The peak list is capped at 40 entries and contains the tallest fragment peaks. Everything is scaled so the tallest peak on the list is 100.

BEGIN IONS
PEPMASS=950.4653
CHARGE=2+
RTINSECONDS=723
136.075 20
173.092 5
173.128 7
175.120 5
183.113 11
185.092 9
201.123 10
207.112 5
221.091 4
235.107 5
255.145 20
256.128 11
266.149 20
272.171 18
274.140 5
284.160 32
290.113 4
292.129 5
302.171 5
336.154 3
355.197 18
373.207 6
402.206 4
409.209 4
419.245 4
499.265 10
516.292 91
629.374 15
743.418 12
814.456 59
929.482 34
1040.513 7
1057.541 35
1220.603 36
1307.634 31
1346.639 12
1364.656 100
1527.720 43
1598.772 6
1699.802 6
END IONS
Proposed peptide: VTTAYGSYQDANIPFPR (99%)
Calculated mass: 1898.9163 Da
Precursor mass error: -0.1 ppm
Share of listed intensity explained: 93%
Cleavages seen: 14 of 16
Neutral mass: 1898.916 Da
Identified fragments:
Imm-Y 136.075
int(TA) 173.092
a2 173.128
y1 175.120
b2-H2O 183.113
b2 201.123
int(AY-CO) 207.112
int(YG) 221.091
int(AY) 235.107
y2-NH3 255.145
int(TTA-H2O) 256.128
y2 272.171
int(TTA) 274.140
b3-H2O 284.160
int(YQ) 292.129
b3 302.171
int(TAY) 336.154
b4-H2O 355.197
b4 373.207
y4-NH3 499.265
y4 516.292
y5 629.374
y6 743.418
y7 814.456
y8 929.482
y9-NH3 1040.513
y9 1057.541
y10 1220.603
y11 1307.634
y12-H2O 1346.639
y12 1364.656
y13 1527.720
y15 1699.802

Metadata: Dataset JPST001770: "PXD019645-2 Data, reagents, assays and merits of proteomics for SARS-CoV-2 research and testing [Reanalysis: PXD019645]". Digested with trypsin. Spectra were acquired on Orbitrap Fusion Lumos.